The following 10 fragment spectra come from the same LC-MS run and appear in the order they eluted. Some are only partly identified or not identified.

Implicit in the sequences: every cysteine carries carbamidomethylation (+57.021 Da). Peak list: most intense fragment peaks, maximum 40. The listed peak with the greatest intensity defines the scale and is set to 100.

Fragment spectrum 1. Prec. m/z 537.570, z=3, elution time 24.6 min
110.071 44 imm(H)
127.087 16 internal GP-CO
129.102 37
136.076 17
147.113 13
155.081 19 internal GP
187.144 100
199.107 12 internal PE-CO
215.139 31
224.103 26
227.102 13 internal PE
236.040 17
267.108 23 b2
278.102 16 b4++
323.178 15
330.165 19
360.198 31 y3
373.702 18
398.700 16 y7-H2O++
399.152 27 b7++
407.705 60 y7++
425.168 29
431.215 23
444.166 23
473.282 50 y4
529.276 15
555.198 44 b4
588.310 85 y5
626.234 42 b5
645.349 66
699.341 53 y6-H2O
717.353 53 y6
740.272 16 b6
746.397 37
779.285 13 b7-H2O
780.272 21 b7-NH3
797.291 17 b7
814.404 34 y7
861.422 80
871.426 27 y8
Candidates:
- HECQANGPEDLNRA: high, 99%
Chemical formula: C63H99N23O25S | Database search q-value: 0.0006 | Residues whose order the peaks leave open: H1-E2, C3-Q4, N12-A14

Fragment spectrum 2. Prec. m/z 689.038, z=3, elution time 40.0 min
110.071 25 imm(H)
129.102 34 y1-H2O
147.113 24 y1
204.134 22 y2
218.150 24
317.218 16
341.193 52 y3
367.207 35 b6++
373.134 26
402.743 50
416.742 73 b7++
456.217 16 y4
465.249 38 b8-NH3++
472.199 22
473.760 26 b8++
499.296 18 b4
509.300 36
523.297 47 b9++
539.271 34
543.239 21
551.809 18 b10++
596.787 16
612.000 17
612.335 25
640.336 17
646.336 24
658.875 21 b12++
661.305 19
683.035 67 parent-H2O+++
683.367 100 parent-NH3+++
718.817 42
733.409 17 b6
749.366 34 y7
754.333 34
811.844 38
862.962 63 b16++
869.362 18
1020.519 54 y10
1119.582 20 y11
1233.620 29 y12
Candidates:
- VRDKPHVNVGTIGHVDHGK: high, 99%
Chemical formula: C89H145N31O26 | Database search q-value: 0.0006 | Residues whose order the peaks leave open: V1-K4, P5-H6, T11-I12, G13-V15

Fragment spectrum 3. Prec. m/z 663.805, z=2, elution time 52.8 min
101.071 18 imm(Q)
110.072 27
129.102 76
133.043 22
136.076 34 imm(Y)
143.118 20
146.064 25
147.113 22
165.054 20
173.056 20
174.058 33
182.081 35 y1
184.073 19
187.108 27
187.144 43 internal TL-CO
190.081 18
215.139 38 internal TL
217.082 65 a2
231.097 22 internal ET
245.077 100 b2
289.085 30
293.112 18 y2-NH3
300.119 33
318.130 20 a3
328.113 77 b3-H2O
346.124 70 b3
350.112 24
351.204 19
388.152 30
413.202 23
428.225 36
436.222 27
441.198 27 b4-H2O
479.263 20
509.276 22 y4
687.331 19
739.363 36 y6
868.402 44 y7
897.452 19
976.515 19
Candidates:
- DETLETEKAQY: high, 99%
Chemical formula: C56H87N13O24 | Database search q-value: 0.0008 | Residues whose order the peaks leave open: D1-E2, T6-E7, K8-Q10

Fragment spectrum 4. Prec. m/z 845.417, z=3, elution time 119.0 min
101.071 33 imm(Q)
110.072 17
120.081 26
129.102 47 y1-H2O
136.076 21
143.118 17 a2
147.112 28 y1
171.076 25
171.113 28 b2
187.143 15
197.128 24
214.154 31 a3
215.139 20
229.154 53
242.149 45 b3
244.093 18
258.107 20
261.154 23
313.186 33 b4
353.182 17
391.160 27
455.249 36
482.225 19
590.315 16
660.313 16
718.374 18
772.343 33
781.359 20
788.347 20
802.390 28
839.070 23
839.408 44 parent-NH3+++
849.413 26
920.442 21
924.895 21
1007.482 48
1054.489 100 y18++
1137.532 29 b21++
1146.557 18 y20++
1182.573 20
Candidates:
- VAAALPGMESTQDRSREDMIDIK at M+1: fairly high, 90%
Chemical formula: C104H177N31O38S2 | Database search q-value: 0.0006 | Residues whose order the peaks leave open: V1-A2, P6-D21

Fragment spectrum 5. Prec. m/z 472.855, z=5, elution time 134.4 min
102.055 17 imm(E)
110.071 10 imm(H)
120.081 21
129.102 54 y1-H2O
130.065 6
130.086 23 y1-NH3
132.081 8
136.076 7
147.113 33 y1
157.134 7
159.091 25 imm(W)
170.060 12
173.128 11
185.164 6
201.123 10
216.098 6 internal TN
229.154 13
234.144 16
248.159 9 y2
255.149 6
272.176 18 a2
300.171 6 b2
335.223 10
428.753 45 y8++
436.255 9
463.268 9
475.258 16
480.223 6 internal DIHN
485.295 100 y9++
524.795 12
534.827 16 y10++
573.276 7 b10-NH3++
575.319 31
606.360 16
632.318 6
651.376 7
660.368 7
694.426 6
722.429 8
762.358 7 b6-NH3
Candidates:
- WIDIHNPATNEVIGRVPQATK at M+1: fairly high, 85%
- another sequence or form: very low, 15%
Chemical formula: C105H167N31O31 | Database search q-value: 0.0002 | Residues whose order the peaks leave open: W1-I2, D3-E11, G14-A19

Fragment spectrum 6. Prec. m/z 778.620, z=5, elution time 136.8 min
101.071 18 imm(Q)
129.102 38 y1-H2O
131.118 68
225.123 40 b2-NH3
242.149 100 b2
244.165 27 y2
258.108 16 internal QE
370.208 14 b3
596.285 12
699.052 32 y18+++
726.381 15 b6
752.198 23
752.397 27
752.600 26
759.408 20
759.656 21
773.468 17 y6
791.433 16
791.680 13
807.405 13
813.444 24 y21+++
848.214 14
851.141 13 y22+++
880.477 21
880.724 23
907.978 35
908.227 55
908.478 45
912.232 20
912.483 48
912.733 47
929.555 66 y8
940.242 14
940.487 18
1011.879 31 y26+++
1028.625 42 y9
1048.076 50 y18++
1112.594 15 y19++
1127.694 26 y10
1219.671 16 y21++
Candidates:
- LQQENLKPQEQLTLEPYERDHAVVVGVYRPLPK at M+2: medium, 70%
- LQQENLKPQ[Deamidated]EQLTLEPYERDHAVVVGVYRPLPK at M+1: very low, 5%
- LQQEN[Deamidated]LKPQEQLTLEPYERDHAVVVGVYRPLPK at M+1: very low, 5%
- LQQENLKPQEQ[Deamidated]LTLEPYERDHAVVVGVYRPLPK at M+1: very low, 5%
The 1 Da shift has two readings: isotope or deamidation.

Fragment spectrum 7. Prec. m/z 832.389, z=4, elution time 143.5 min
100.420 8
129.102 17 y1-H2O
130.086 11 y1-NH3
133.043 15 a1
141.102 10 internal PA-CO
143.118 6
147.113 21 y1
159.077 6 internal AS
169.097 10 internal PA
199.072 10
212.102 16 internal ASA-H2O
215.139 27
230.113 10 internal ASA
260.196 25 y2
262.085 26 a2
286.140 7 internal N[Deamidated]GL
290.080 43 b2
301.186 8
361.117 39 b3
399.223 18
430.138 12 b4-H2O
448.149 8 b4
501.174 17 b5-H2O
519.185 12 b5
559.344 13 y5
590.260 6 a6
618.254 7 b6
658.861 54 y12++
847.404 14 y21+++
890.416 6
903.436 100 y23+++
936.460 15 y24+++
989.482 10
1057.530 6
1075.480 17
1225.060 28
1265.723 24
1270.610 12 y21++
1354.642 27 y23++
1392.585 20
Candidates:
- CEASAVPAPDFEWYRDDTRINSAN[Deamidated]GLEIK at M+1: medium, 80%
- CEASAVPAPDFEWYRDDTRIN[Deamidated]SANGLEIK at M+1: very low, 10%

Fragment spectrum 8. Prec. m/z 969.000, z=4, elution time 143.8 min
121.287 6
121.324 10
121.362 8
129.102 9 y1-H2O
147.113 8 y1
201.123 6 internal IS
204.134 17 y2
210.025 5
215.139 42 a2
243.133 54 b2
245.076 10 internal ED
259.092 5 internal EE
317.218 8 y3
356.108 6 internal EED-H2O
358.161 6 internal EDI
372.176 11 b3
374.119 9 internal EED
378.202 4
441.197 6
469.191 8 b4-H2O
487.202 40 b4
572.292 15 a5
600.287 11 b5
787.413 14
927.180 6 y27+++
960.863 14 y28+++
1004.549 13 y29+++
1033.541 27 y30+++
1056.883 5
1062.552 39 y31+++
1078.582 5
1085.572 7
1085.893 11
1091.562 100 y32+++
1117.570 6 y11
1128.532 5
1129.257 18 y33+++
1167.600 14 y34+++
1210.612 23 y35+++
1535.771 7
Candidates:
- LEEDISSSMTNSTAASRPPVTLRLVVPASQCGSLIGK at M+1: medium, 75%
- LEEDISSSMTN[Deamidated]STAASRPPVTLRLVVPASQCGSLIGK: very low, 10%
The 1 Da shift has two readings: isotope or deamidation.

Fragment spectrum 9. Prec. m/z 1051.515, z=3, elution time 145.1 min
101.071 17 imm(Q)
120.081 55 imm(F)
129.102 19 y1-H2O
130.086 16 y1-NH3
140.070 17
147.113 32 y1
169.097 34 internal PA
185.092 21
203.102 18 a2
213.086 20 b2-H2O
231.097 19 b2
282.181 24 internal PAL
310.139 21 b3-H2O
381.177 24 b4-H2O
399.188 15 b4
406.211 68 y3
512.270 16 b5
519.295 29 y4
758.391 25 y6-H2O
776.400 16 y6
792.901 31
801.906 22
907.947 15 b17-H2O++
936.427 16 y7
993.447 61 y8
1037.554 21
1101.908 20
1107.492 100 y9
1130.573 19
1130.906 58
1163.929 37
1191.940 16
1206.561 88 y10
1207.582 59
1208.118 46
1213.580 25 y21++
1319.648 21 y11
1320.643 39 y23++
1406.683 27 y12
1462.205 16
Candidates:
- ETPALTINRLCGSGFQSIVNGCQEICVK at M+1: high, 99%
Chemical formula: C132H219N39O44S3 | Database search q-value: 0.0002 | Residues whose order the peaks leave open: E1-T2, P3-A4, T6-I7, N8-Q16, Q23-E24, C26-V27

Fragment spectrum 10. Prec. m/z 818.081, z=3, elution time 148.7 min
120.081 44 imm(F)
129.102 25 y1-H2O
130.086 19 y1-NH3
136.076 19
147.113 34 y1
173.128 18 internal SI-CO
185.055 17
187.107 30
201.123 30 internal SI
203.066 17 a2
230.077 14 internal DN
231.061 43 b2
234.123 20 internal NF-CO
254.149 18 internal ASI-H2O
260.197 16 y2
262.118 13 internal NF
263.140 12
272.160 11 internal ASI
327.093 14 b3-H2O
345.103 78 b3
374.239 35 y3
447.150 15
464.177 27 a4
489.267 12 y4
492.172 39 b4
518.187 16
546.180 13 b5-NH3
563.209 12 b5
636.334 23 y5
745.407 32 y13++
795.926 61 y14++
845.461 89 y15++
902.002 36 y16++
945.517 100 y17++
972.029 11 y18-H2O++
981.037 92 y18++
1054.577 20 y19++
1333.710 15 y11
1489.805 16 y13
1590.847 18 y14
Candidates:
- DDNFASIVTGVEEGRLIFDNLK: high, 99%
Chemical formula: C108H170N28O37 | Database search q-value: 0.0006 | Residues whose order the peaks leave open: G10-V11, E12-I17

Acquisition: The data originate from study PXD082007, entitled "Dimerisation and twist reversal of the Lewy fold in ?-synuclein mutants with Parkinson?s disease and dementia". The sample under study is from Homo sapiens. Sample conditions: material: brain; extract: sarkosyl-insoluble fraction; method: label-free LC-MS/MS, Q Exactive Plus. Cleavage enzyme: trypsin. Fragmentation mode: HCD.